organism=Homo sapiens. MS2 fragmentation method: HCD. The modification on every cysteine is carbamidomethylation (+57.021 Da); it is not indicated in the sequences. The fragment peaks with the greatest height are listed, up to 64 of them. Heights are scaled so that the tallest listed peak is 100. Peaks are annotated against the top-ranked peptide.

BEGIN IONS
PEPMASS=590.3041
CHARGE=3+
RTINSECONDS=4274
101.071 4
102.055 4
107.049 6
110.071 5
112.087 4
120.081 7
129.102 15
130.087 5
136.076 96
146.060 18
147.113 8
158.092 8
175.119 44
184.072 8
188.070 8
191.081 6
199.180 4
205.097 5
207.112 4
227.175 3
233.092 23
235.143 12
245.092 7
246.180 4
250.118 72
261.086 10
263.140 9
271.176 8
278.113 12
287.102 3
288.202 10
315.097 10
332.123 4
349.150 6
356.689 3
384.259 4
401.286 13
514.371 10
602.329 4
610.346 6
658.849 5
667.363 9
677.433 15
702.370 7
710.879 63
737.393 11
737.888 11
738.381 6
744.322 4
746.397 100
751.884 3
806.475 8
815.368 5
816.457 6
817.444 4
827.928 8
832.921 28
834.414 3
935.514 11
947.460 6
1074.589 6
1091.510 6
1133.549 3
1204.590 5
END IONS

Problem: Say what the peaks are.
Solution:
| m/z | ion |
|---|---|
| 175.119 | y1 +R |
| 288.202 | y2 +L |
| 401.286 | y3 +L |
| 514.371 | y4 +L |
| 677.433 | y5 +Y |
| 806.475 | y6 +E |
| 935.514 | y7 +E |
| 610.346 | y9(2+) +QR |
| 667.363 | y10(2+) +N |
| 710.879 | y11(2+) +S |
| 746.397 | y12(2+) +A |
| 827.928 | y13(2+) +Y |
| 278.113 | b2 +NY |
| 349.150 | b3 +A |
| 158.092 | y1-17 |
| 271.176 | y2-17 |
| 384.259 | y3-17 |
| 1074.589 | y8-17 |
| 658.849 | y10-17(2+) |
| 702.370 | y11-17(2+) |
| 737.393 | y12-18(2+) |
| 737.888 | y12-17(2+) |
| 261.086 | b2-17 |
| 332.123 | b3-17 |
| 250.118 | a2 |
| 199.180 | internal LL-28 |
| 227.175 | internal LL |
| 101.071 | Imm-Q |
| 102.055 | Imm-E |
| 112.087 | Imm-R-17 |
| 136.076 | Imm-Y |

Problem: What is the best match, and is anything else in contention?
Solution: {"NYASNQREEYLLLR": "99%"}

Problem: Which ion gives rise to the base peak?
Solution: The m/z 746.397 peak is y12(2+), meaning the last 12 residues (ASNQREEYLLLR), charge 2+.

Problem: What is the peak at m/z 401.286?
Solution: At m/z 401.286: y3, corresponding to the last 3 residues (LLR), charge 1+.

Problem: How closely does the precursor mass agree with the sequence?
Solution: Calculated m/z: 590.3041; error: 0.0 ppm.

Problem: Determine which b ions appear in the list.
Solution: b2 and b3.